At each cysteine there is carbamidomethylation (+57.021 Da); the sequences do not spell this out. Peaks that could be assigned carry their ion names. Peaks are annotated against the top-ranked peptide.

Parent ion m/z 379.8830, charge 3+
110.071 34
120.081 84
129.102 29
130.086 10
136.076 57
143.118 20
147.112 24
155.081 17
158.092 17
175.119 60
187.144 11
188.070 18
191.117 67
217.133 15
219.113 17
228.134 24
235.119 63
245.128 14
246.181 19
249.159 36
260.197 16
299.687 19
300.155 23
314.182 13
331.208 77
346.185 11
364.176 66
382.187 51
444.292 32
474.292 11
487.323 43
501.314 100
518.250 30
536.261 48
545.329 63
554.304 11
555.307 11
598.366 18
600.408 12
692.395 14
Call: unidentified
Observed mass: 1136.627 Da
Several fragments fit a peptide of similar m/z: HPFPGPGLGVR (3+), giving y1 175.12, b2 235.12, y3 331.21, b3 382.19, y4 444.29, y5 501.31, b5 536.26, y6 598.37

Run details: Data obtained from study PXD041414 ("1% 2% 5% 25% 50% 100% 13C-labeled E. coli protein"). Organism(s): Escherichia coli. Recorded for this sample: material: cells; medium: M9 minimal medium with glucose; extract: TCA-acetone protein extract, FASP tryptic digest; treatment: 13C-glucose labelling; dose: 5% 13C atom abundance. The protein sample was treated with trypsin for digestion. For these measurements the instrument was Orbitrap Fusion and fragmentation was done by HCD.